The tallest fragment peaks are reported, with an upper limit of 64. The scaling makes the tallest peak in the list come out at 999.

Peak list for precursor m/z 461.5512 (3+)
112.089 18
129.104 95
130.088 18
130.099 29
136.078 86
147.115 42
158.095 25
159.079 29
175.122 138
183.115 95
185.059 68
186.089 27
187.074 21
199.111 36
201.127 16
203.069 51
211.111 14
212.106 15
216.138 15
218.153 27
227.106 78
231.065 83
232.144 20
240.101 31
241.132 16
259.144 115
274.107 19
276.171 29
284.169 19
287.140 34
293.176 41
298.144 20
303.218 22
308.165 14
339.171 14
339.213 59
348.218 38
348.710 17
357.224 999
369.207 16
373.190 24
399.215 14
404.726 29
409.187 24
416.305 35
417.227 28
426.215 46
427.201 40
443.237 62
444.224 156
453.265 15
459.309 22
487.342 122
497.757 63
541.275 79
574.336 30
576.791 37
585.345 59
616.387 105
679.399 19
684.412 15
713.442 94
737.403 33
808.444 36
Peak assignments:
112.089,imm R-NH3
136.078,imm Y
158.095,y1-NH3
175.122,y1
203.069,a2
231.065,b2
232.144,y2
274.107,a3
369.207,y6^2+
404.726,y7^2+
459.309,y4
497.757,y9^2+
541.275,y10^2+
574.336,y5
576.791,y11^2+
737.403,y6
808.444,y7
Proposed peptide: DDASGEAYDKVGR, probability 99%
Modifications: none
Formula: C56H87N17O24
Monoisotopic mass: 1381.6110 Da
Share of listed intensity explained: 21%
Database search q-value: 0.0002
Organism: Carnobacterium divergens
Neutral mass: 1381.632 Da

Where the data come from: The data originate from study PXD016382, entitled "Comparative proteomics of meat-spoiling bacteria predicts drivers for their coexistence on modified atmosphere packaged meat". Conditions of this sample: material: bacterial cells; medium: meat simulation medium; time: exponential growth phase. Protease for the digest: trypsin. Mass spectrometer Q Exactive HF-X, fragmentation HCD.